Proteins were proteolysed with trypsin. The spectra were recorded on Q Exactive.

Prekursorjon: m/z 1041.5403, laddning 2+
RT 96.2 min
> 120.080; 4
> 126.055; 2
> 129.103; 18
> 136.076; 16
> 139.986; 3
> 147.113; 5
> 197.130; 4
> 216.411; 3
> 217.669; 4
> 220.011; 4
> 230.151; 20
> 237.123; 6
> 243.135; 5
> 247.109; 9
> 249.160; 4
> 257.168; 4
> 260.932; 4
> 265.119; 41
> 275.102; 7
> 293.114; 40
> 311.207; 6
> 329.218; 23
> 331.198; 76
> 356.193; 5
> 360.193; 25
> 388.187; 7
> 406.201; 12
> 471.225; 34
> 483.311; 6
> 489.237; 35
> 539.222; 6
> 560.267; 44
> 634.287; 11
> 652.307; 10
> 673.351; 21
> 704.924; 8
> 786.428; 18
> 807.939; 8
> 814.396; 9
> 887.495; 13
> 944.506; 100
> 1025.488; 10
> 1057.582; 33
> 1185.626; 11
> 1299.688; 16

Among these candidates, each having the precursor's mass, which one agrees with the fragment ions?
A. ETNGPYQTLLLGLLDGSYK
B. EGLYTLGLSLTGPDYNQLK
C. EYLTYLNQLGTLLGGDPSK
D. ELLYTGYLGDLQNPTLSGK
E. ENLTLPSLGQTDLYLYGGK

Final answer: C, EYLTYLNQLGTLLGGDPSK.

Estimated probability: 0.99
What each peak is:
  129.103 y1-H2O
  136.076 immonium Y
  147.113 y1
  265.119 a2
  275.102 b2-H2O
  293.114 b2
  331.198 y3
  356.193 int LNQ
  388.187 b3-H2O
  406.201 b3
  489.237 b4-H2O
  560.267 y6
  652.307 b5-H2O
  673.351 y7
  786.428 y8
  887.495 y9
  944.506 y10
  1025.488 b8
  1057.582 y11
  1185.626 y12
  1299.688 y13